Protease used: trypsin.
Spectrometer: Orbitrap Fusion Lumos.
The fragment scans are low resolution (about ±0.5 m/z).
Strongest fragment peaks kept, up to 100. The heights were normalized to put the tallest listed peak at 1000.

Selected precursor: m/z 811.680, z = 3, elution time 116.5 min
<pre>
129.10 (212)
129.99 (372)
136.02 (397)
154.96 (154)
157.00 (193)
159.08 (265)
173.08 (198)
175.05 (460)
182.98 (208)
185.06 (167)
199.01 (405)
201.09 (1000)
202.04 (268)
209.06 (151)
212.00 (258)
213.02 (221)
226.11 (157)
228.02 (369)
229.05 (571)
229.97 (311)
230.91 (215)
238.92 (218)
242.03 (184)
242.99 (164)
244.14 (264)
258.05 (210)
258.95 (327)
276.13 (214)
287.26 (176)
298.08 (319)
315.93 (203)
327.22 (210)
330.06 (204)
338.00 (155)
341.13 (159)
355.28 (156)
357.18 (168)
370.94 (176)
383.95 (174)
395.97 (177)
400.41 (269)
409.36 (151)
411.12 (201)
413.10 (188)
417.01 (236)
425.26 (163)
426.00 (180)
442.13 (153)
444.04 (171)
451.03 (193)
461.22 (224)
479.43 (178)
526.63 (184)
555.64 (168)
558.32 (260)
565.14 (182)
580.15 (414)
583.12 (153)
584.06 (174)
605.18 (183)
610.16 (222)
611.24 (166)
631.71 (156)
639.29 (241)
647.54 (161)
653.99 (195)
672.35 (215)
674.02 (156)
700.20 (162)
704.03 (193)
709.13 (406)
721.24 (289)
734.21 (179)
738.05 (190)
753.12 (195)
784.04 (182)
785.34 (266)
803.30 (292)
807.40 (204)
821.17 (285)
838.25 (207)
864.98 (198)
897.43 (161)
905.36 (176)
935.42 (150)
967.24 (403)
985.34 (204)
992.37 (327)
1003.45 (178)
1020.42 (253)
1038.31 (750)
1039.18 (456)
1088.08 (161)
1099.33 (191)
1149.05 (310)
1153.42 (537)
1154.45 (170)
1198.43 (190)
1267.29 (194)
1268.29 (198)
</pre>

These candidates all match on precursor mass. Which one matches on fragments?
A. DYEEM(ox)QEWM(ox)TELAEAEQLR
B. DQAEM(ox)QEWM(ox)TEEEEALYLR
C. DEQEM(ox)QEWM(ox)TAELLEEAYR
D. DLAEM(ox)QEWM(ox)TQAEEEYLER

D

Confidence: 0.99
Ions assigned: imm(Y) = 136.02, y1-H2O = 157.00, imm(W) = 159.08, y1 = 175.05, a2 = 201.09, b2 = 229.05, y5(2+) = 355.28, y3 = 417.01, y4 = 580.15, y9(2+) or b9(2+) = 584.06, b6 = 704.03, y5 = 709.13, y6 = 838.25, y7 = 967.24, y8 = 1038.31, y8 isotope = 1039.18, b10 or y10 = 1267.29